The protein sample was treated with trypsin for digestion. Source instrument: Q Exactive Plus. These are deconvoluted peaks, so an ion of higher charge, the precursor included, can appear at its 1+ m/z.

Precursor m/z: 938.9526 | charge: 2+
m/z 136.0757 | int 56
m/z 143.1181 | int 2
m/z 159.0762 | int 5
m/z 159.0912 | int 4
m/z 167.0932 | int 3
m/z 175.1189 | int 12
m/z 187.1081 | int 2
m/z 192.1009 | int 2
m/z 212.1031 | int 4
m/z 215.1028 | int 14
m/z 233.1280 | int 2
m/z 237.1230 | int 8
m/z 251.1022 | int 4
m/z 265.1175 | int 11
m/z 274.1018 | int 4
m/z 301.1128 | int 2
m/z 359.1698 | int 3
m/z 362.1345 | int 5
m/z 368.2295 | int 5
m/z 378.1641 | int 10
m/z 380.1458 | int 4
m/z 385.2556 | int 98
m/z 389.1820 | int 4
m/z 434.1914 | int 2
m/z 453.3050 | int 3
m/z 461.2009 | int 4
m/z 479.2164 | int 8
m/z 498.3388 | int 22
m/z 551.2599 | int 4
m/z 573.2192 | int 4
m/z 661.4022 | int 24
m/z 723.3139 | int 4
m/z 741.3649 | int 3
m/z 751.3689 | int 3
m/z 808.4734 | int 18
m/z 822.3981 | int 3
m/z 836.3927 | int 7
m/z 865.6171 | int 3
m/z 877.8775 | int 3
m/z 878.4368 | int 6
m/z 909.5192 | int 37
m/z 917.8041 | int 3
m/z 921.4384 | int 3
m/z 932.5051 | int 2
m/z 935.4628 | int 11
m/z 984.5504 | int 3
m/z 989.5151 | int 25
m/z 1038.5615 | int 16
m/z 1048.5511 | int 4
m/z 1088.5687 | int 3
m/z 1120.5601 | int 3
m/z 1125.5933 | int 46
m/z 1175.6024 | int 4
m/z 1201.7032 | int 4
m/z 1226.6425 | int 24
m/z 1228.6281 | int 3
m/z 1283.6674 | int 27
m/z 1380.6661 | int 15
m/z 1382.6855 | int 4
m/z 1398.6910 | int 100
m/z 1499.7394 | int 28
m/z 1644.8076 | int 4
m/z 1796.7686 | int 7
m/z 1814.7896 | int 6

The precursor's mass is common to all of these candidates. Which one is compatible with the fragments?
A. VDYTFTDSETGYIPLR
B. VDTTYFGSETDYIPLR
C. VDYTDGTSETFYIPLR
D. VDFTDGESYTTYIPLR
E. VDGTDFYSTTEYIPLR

C = VDYTDGTSETFYIPLR. b and y ions that find a matching peak: 9 for A, 5 for B, 15 for C, 5 for D and 5 for E.

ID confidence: near certain, 99%
Peak annotations: 136.0757 is Y immonium; 159.0762 is int GT; 175.1189 is y1; 187.1081 is a2; 215.1028 is b2; 237.1230 is int YT-CO; 265.1175 is int YT; 274.1018 is int TDG; 362.1345 is int DYT-H2O; 368.2295 is y3-NH3; 378.1641 is b3; 380.1458 is int DYT; 385.2556 is y3; 461.2009 is b4-H2O; 479.2164 is b4; 498.3388 is y4; 661.4022 is y5; 741.3649 is y13-H2O 2+; 808.4734 is y6; 909.5192 is y7; 1038.5615 is y8; 1125.5933 is y9; 1226.6425 is y10; 1283.6674 is y11; 1398.6910 is y12; 1499.7394 is y13